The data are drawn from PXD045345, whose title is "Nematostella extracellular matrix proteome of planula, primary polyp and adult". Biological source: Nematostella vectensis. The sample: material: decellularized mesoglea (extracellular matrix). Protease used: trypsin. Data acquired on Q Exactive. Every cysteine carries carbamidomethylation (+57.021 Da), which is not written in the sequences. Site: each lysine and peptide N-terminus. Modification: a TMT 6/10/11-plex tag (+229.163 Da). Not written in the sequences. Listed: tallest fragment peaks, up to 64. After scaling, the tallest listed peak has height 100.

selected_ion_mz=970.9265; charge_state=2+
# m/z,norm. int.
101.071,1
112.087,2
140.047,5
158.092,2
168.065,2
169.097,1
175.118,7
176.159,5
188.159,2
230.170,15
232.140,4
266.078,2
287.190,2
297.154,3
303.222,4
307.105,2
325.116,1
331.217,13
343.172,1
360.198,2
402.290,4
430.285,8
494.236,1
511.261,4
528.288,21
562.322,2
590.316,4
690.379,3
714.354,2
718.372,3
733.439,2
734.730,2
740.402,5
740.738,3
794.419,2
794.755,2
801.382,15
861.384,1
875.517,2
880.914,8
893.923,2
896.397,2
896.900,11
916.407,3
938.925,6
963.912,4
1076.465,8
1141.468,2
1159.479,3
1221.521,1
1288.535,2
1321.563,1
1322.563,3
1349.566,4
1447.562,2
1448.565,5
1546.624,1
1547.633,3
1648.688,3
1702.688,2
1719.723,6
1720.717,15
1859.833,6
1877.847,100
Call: TVCQM(ox)CDSGEPAQGR
Confidence: 0.99
Modified residues: oxidation on M5
Elemental formula: C72[13C]4H126N23[15N]O29S3
Theoretical neutral mass: 1939.8389 Da
Explained intensity: 40%
Cleavages seen: 11 of 14
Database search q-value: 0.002
Neutral mass: 1939.838 Da
Residues whose order the peaks leave open: M5-C6, G9-E10, P11-A12
Fragment matches: y5 at 528.288, y8 at 801.382, cleaved tag at 230.170, b1 at 331.217, b7-CH4SO at 1076.465, b2 at 430.285, y1 at 175.118, parent-CH4SO^2 at 938.925, b10-CH4SO at 1349.566, y5-NH3 at 511.261, b3 at 590.316, a1 at 303.222, a2 at 402.290, y2 at 232.140, int(PAQ) at 297.154, b4 at 718.372, a4 at 690.379, y11-CH4SO at 1159.479, y9 at 916.407, y1-NH3 at 158.092, y13-CH4SO at 1447.562, y7 at 714.354, a3 at 562.322, y3 at 360.198, Imm-R-NH3 at 112.087, Imm-Q at 101.071, y3-NH3 at 343.172, y14-CH4SO at 1546.624